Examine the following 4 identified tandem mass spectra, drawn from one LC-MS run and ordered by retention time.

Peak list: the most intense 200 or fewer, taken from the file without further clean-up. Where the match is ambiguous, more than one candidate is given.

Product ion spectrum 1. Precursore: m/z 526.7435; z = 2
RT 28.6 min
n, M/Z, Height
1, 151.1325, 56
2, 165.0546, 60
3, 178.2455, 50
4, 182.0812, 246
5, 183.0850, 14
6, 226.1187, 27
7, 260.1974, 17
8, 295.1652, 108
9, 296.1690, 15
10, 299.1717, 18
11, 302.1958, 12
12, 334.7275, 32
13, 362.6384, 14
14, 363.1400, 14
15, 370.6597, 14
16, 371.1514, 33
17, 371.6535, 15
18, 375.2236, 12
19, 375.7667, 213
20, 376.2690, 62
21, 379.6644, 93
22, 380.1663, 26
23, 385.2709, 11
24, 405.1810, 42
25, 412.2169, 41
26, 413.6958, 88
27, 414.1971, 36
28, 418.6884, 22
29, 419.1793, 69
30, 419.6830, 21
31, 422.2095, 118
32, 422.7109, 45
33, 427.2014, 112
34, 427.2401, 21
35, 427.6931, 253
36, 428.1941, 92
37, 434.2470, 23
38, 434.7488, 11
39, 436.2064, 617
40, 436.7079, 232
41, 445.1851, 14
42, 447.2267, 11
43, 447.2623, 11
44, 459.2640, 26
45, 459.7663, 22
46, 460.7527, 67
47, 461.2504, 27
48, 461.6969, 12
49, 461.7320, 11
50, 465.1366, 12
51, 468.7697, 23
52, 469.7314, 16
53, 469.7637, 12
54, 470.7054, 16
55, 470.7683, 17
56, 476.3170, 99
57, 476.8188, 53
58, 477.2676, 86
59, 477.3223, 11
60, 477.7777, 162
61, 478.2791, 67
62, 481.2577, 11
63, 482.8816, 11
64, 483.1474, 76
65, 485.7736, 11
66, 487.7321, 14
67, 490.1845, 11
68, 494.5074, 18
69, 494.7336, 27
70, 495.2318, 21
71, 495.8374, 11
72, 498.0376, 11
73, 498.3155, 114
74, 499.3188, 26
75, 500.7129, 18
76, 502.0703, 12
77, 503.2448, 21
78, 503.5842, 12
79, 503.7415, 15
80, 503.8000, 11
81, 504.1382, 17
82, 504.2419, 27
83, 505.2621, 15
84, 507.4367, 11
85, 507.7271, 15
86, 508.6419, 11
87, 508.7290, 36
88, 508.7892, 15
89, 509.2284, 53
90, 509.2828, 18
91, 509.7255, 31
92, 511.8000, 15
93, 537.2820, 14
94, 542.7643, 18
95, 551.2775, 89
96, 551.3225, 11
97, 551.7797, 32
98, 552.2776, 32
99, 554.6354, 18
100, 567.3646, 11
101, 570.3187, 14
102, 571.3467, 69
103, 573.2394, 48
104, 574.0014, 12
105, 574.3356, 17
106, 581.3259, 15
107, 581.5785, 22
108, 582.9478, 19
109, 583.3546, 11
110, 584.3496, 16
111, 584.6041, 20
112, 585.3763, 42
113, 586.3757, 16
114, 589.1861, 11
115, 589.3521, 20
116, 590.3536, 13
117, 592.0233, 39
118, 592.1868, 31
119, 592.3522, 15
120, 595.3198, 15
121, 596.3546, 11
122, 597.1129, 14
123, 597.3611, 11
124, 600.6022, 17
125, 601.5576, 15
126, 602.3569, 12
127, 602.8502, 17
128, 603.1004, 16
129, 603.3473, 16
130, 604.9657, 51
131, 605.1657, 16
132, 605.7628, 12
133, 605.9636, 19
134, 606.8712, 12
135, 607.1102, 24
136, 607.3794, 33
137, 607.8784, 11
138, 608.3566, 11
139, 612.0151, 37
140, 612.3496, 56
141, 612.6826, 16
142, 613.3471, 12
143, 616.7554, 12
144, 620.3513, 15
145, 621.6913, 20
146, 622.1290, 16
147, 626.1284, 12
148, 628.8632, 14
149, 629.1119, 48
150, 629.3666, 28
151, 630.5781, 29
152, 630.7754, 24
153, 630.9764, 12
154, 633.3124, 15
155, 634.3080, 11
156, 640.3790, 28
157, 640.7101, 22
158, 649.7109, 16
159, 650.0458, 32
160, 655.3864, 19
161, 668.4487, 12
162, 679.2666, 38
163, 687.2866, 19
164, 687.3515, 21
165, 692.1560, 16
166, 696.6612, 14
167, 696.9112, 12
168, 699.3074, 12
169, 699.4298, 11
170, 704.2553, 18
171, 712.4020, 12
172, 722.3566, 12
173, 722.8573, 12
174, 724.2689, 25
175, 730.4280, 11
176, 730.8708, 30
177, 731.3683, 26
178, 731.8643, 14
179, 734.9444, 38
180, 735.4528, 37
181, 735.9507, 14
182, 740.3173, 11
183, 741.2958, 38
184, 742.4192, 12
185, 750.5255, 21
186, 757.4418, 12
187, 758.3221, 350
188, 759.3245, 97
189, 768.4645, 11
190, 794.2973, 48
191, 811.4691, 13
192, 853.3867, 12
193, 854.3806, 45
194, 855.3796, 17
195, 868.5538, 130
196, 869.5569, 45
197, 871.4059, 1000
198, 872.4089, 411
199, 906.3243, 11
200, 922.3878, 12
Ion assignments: 182.0812 y1; 295.1652 y2; 445.1851 b4; 573.2394 b5; 687.2866 b6; 758.3221 b7; 379.6644 b7(2+); 871.4059 b8; 436.2064 b8(2+); 740.3173 b7-H2O; 741.2958 b7-NH3; 370.6597 b7-H2O(2+); 371.1514 b7-NH3(2+); 854.3806 b8-NH3; 427.2014 b8-H2O(2+); 427.6931 b8-NH3(2+); 299.1717 int(NAL); 183.0850 y1 isotope; 296.1690 y2 isotope; 371.6535 b7-NH3(2+) isotope; 380.1663 b7(2+) isotope; 428.1941 b8-NH3(2+) isotope; 436.7079 b8(2+) isotope; 759.3245 b7 isotope; 855.3796 b8-NH3 isotope; 872.4089 b8 isotope
Best hit: SGHYQNALY (strong)

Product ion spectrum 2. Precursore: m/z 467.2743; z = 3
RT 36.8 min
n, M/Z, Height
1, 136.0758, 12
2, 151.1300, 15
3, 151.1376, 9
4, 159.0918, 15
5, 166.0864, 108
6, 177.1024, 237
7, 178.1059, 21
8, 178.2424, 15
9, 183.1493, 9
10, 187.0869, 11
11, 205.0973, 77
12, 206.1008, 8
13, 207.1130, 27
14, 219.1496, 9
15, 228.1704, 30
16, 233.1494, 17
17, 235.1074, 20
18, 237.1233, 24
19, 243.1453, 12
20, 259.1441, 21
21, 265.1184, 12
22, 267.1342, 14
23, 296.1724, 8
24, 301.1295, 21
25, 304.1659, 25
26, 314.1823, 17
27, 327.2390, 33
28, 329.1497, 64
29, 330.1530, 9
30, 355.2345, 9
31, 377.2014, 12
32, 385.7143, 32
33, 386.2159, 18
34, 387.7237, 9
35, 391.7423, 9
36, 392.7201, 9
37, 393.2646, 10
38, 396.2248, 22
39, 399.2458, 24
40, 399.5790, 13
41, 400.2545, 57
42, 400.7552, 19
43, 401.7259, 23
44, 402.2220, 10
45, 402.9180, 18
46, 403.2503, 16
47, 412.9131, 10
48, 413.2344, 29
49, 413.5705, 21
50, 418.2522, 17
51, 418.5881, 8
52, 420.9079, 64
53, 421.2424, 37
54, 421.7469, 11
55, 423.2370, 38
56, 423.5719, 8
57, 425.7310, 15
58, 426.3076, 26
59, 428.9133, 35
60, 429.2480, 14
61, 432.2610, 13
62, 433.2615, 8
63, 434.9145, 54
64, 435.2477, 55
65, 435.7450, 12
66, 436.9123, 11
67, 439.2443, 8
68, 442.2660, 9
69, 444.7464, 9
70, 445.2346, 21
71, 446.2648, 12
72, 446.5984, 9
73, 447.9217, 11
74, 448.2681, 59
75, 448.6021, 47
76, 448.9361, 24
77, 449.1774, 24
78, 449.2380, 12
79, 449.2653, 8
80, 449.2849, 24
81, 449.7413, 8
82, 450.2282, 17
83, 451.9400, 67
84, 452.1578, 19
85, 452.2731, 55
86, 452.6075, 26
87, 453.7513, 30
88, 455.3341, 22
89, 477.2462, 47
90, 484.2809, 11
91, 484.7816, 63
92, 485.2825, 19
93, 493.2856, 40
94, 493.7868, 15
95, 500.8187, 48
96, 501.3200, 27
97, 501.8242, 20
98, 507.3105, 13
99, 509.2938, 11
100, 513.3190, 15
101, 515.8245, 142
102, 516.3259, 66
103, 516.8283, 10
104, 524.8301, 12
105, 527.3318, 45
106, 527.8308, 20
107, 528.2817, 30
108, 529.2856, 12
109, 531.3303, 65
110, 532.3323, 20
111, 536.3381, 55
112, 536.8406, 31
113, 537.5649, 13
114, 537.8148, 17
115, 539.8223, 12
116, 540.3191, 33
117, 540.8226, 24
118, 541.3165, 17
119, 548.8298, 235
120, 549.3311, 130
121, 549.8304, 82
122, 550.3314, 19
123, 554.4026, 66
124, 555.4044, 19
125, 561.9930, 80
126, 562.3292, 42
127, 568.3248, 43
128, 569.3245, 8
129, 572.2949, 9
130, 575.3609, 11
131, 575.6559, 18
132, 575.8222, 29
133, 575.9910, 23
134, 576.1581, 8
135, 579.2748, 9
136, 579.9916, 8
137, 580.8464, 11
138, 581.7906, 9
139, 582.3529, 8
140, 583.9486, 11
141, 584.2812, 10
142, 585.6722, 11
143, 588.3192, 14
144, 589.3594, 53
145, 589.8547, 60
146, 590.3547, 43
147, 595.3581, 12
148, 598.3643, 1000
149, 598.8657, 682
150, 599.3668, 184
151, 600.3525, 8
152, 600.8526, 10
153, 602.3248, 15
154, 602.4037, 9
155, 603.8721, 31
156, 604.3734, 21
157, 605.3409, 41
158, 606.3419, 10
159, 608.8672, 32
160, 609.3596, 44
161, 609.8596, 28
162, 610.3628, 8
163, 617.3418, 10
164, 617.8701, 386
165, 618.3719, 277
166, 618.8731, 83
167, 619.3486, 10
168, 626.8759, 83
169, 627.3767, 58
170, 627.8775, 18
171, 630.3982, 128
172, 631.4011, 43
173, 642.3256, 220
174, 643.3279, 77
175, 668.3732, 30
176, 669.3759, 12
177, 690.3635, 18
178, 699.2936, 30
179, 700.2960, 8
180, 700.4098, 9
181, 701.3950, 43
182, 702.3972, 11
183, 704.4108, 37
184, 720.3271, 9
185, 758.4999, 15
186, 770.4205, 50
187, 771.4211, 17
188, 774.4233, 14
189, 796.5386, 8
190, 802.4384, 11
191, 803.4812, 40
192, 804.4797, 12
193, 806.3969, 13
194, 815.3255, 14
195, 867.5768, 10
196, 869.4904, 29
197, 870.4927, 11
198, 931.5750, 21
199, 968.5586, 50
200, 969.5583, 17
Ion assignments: 166.0864 y1; 329.1497 y2; 528.2817 y4; 642.3256 y5; 770.4205 y6; 385.7143 y6(2+); 869.4904 y7; 435.2477 y7(2+); 968.5586 y8; 484.7816 y8(2+); 548.8298 y9(2+); 598.3643 y10(2+); 399.2458 y10(3+); 448.2681 y11(3+); 205.0973 b2; 304.1659 b3; 432.2610 b4; 531.3303 b5; 630.3982 b6; 758.4999 b7; 500.8187 b9(2+); 536.3381 b10(2+); 617.8701 b11(2+); 377.2014 y6-NH3(2+); 540.3191 y9-NH3(2+); 589.8547 y10-NH3(2+); 187.0869 b2-H2O; 513.3190 b5-H2O; 527.3318 b10-H2O(2+); 608.8672 b11-H2O(2+); 609.3596 b11-NH3(2+); 177.1024 a2; 602.4037 a6; 700.4098 p(2+); 207.1130 int(AY-CO); 228.1704 int(VK); 235.1074 int(AY); 243.1453 int(KN); 314.1823 int(NKA); 327.2390 int(VKV); 426.3076 int(VKVV); 455.3341 int(KVVK); 477.2462 int(NKAY); 136.0758 Y immonium; 178.1059 a2 isotope; 206.1008 b2 isotope; 330.1530 y2 isotope; 386.2159 y6(2+) isotope; 399.5790 y10(3+) isotope; 433.2615 b4 isotope; 435.7450 y7(2+) isotope; 448.6021 y11(3+) isotope; 448.9361 y11(3+) 2nd isotope; 485.2825 y8(2+) isotope; 501.3200 b9(2+) isotope; 501.8242 b9(2+) 2nd isotope; 527.8308 b10-H2O(2+) isotope; 529.2856 y4 isotope; 532.3323 b5 isotope; 536.8406 b10(2+) isotope; 540.8226 y9-NH3(2+) isotope; 549.3311 y9(2+) isotope; 549.8304 y9(2+) 2nd isotope; 550.3314 y9(2+) 3rd isotope; 590.3547 y10-NH3(2+) isotope; 598.8657 y10(2+) isotope; 599.3668 y10(2+) 2nd isotope; 609.8596 b11-NH3(2+) isotope; 610.3628 b11-NH3(2+) 2nd isotope; 618.3719 b11(2+) isotope; 618.8731 b11(2+) 2nd isotope; 631.4011 b6 isotope; 643.3279 y5 isotope; 771.4211 y6 isotope; 870.4927 y7 isotope; 969.5583 y8 isotope
Best hit: GFVKVVKNKAYF (very strong)

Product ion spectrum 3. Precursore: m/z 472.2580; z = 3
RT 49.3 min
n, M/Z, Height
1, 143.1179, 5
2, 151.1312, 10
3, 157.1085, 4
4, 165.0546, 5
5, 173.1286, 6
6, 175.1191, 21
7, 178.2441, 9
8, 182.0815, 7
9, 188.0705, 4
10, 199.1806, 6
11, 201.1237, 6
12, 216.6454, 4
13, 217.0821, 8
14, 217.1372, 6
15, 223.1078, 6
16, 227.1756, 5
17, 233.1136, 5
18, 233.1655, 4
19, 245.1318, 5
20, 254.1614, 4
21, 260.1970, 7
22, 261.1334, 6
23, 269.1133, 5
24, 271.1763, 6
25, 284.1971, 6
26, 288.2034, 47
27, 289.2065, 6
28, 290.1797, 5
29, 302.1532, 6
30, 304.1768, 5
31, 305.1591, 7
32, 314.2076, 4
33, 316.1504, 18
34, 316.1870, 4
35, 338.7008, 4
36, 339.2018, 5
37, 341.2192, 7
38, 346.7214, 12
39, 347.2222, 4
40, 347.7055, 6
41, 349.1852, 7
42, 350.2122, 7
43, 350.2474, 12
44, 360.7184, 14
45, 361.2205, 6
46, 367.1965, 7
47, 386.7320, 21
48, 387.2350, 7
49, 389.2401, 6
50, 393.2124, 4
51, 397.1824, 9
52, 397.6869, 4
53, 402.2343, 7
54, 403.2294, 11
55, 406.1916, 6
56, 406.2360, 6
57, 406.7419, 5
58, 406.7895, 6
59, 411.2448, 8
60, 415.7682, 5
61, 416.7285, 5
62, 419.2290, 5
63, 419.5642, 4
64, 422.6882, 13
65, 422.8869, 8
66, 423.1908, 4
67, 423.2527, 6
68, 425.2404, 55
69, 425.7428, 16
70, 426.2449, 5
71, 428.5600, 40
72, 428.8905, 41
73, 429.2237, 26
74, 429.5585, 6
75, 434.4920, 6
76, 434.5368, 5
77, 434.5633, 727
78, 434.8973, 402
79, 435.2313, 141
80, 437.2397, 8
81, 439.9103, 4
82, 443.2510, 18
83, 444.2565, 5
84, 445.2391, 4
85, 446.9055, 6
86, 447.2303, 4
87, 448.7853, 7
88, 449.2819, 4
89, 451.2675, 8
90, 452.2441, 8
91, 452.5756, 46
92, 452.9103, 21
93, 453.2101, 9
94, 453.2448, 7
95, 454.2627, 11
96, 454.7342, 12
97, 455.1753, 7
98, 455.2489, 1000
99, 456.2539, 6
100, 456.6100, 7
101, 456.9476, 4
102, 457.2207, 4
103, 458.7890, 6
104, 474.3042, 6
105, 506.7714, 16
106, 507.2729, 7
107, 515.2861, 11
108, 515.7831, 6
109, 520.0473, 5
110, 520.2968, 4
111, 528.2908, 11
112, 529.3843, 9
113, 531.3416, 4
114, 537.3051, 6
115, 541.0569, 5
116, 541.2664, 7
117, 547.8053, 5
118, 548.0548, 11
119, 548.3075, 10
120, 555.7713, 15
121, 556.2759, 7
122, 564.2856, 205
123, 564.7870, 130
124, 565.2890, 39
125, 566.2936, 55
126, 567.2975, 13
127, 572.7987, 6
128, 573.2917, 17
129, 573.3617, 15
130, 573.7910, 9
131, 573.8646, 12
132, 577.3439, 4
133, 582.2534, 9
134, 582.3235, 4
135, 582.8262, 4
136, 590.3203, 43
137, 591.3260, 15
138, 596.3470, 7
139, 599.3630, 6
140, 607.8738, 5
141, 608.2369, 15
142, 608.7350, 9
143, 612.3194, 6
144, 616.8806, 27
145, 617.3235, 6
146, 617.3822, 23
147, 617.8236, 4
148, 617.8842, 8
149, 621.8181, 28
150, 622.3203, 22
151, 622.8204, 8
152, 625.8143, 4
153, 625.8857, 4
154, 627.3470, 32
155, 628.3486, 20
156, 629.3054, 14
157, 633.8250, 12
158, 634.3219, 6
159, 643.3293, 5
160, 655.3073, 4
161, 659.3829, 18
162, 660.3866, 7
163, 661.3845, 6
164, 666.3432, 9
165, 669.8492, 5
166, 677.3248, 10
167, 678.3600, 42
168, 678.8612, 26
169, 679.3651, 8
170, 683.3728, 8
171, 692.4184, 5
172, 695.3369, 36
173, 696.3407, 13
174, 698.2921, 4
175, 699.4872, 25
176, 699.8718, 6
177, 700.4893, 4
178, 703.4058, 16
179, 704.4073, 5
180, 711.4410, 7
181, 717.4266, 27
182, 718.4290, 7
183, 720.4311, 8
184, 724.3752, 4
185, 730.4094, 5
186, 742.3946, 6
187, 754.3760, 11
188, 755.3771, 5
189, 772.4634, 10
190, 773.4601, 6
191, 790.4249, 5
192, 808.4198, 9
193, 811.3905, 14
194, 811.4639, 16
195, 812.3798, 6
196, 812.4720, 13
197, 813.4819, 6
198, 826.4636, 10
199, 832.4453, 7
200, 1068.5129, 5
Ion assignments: 288.2034 y2; 403.2294 y3; 566.2936 y4; 695.3369 y5; 808.4198 y6; 157.1085 b2(2+); 304.1768 b4(2+); 720.4311 b5; 360.7184 b5(2+); 425.2404 b6(2+); 506.7714 b7(2+); 564.2856 b8(2+); 271.1763 y2-NH3; 677.3248 y5-H2O; 443.2510 b3-NH3; 590.3203 b4-NH3; 703.4058 b5-NH3; 832.4453 b6-NH3; 416.7285 b6-NH3(2+); 555.7713 b8-NH3(2+); 633.8250 b9-NH3(2+); 289.2065 y2 isotope; 361.2205 b5(2+) isotope; 425.7428 b6(2+) isotope; 426.2449 b6(2+) 2nd isotope; 444.2565 b3-NH3 isotope; 507.2729 b7(2+) isotope; 556.2759 b8-NH3(2+) isotope; 564.7870 b8(2+) isotope; 565.2890 b8(2+) 2nd isotope; 567.2975 y4 isotope; 591.3260 b4-NH3 isotope; 634.3219 b9-NH3(2+) isotope; 696.3407 y5 isotope; 704.4073 b5-NH3 isotope
Best hit: RRFFLEYDRL (strong)

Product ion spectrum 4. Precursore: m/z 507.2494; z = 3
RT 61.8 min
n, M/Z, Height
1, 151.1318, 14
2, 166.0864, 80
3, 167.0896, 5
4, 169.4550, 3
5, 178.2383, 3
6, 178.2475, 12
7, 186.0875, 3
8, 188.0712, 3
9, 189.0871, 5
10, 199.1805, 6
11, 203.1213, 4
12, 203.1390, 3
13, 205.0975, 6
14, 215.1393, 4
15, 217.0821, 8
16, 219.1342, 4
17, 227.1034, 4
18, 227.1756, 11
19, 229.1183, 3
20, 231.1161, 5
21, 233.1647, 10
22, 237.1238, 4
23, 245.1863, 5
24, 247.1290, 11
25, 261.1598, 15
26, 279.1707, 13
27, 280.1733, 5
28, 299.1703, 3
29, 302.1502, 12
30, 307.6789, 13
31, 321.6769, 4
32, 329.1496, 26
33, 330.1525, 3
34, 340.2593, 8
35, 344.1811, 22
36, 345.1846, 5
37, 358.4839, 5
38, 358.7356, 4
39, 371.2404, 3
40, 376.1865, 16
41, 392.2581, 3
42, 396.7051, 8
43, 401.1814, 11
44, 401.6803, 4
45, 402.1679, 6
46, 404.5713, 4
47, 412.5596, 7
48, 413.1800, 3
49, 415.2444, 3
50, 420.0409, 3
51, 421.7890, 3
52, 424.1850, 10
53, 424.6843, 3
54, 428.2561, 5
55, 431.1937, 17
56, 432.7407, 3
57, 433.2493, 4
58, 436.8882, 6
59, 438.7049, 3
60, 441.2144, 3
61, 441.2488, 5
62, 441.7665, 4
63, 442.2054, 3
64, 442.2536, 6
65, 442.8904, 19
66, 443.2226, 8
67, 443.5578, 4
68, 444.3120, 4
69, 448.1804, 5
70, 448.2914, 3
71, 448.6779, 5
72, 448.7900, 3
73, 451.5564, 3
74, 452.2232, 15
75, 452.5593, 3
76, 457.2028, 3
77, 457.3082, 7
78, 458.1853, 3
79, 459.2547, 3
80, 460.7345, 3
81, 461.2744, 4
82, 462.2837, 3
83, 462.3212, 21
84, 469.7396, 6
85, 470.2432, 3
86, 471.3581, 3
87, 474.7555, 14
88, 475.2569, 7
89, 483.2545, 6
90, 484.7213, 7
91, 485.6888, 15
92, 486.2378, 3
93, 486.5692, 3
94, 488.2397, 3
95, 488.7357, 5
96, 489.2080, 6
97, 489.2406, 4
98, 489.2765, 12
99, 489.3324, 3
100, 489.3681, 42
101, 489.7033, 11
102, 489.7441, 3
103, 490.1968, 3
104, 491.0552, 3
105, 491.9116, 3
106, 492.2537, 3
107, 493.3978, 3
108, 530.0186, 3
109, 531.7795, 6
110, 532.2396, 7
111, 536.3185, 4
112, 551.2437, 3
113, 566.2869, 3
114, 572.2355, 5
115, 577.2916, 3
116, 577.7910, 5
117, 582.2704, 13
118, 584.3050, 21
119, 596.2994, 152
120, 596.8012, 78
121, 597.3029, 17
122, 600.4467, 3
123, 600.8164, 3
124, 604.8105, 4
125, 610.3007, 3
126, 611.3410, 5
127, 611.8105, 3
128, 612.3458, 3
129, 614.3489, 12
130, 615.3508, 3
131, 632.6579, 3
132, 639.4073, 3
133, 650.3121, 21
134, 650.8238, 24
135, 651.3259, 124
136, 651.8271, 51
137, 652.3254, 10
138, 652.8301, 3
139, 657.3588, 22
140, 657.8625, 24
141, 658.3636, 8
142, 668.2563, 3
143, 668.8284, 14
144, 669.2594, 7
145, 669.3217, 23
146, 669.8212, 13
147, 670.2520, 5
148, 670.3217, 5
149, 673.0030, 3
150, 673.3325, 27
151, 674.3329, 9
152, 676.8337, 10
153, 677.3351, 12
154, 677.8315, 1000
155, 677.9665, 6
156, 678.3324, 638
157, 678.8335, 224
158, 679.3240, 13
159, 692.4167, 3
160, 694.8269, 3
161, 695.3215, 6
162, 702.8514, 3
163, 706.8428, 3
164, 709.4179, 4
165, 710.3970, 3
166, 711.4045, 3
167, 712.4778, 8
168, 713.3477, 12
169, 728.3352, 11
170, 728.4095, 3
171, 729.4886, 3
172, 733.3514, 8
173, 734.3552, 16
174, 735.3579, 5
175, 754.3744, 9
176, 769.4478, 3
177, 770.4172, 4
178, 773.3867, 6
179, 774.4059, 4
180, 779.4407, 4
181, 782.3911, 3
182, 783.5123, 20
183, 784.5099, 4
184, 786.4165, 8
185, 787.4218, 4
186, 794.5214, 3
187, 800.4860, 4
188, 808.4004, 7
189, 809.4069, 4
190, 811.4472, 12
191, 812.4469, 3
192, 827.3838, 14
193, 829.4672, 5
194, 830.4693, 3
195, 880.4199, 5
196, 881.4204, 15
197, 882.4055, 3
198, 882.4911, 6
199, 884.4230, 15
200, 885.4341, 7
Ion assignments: 166.0864 y1; 329.1496 y2; 572.2355 y4; 728.3352 y5; 469.7396 y7(2+); 582.2704 b4; 679.3240 b5; 396.7051 b6(2+); 474.7555 b7(2+); 531.7795 b8(2+); 596.2994 b9(2+); 677.8315 b10(2+); 460.7345 y7-H2O(2+); 668.8284 b10-H2O(2+); 669.3217 b10-NH3(2+); 651.3259 a5; 167.0896 y1 isotope; 330.1525 y2 isotope; 470.2432 y7(2+) isotope; 475.2569 b7(2+) isotope; 596.8012 b9(2+) isotope; 597.3029 b9(2+) 2nd isotope; 652.3254 a5 isotope; 669.8212 b10-NH3(2+) isotope; 670.3217 b10-NH3(2+) 2nd isotope; 678.3324 b10(2+) isotope; 678.8335 b10(2+) 2nd isotope
Best hit: RYFDPLRNEYF (very strong)

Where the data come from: The sample was taken from Homo sapiens. Recorded for this sample: material: CD34-enriched hematopoietic progenitor cells from mobilized blood; clinical group: benign (no hematological malignancy); extract: HLA class I peptides (W6/32 immunoaffinity); method: nano-LC-MS/MS, Orbitrap Fusion Lumos, CID, positive. Was there a digestion step? No, the peptides were measured without protease treatment. Fragmentation = CID.